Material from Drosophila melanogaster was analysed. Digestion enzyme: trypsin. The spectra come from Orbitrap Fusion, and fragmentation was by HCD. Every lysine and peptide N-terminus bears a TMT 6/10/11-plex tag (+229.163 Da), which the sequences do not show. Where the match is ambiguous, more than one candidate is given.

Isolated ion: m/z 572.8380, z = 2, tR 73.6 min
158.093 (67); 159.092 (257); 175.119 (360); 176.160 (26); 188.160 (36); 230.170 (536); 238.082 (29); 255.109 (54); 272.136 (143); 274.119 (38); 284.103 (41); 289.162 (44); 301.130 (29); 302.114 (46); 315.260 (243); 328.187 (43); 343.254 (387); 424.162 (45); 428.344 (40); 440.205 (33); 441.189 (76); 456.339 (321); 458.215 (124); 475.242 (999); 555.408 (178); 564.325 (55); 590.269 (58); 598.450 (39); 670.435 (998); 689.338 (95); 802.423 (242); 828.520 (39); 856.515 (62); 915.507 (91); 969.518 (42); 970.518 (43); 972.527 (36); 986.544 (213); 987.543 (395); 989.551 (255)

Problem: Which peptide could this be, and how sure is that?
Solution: IIVDWNR [99%]

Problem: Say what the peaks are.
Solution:
- y3, 475.242
- b4, 670.435
- whole tag, 230.170
- b1, 343.254
- y1, 175.119
- b2, 456.339
- W immonium, 159.092
- a1, 315.260
- y6, 802.423
- b3, 555.408
- y2-NH3, 272.136
- y3-NH3, 458.215
- y5, 689.338
- y1-NH3, 158.093
- b5, 856.515
- y4, 590.269
- p-NH3++, 564.325
- int(DW), 302.114
- y2, 289.162
- int(IVD), 328.187
- a2, 428.344
- a5, 828.520
- int(DW-CO), 274.119
- int(WN), 301.130

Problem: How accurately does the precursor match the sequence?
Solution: The calculated m/z is 572.8374, so the error is +1.0 ppm.

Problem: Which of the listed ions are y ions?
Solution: y1, y2, y3, y4, y5 and y6.